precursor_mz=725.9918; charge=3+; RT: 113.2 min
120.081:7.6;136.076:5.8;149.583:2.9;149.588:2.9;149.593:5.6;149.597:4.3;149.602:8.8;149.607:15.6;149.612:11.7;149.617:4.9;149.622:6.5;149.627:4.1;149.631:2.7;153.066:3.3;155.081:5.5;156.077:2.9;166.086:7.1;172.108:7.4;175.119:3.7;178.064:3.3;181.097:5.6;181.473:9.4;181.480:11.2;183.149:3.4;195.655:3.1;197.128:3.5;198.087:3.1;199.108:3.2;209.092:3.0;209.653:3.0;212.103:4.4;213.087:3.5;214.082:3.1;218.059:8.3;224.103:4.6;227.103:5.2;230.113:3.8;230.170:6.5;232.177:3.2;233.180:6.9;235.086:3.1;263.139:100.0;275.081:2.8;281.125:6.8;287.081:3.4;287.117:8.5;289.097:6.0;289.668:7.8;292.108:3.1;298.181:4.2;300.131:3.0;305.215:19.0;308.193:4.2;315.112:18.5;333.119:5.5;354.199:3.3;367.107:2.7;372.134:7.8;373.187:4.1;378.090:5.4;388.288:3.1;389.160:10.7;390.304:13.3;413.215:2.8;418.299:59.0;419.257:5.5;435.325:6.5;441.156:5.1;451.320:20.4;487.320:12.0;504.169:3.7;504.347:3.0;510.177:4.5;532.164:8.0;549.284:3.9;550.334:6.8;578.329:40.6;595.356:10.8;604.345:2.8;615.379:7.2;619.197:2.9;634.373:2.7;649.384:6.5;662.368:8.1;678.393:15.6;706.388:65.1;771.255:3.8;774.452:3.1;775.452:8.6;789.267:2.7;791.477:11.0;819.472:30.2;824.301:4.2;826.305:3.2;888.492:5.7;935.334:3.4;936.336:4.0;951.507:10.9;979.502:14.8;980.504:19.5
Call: [+304.2071]-LC[+57.0215]QLC[+57.0215]PGC[+57.0215]GC[+57.0215]SSTQPF
Confidence: 90%
Next best: none
Elemental formula: C83[13C]7H143N23[15N]2O29S4
Precursor error: -0.3 ppm
Intensity explained: 54%
Measured neutral mass: 2174.954 Da
Peak assignments:
mz,ion
166.086,y1
263.139,y2
418.299,b1
578.329,b2
706.388,b3
819.472,b4
979.502,b5
373.187,y3-H2O
390.304,a1
550.334,a2
678.393,a3
791.477,a4
951.507,a5
155.081,int. PG
212.103,int. TQ-H2O
218.059,int. GC[+57.0215]
230.113,int. TQ
275.081,int. GC[+57.0215]G
289.097,int. C[+57.0215]Q
315.112,int. C[+57.0215]PG
372.134,int. PGC[+57.0215]G
378.090,int. C[+57.0215]GC[+57.0215]
532.164,int. PGC[+57.0215]GC[+57.0215]
619.197,int. PGC[+57.0215]GC[+57.0215]S
120.081,immonium F
305.215,cleaved tag

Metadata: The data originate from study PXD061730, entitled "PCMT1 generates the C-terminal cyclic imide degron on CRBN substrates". Organisms in this study: Homo sapiens and Mus musculus. Conditions of this sample: run type: fraction series; material: hippocampus; tmt channels: wild type and Crbn knockout mice (4 each); fraction: 14. Proteolysis: trypsin. Mass spectrometer Orbitrap Eclipse, fragmentation HCD.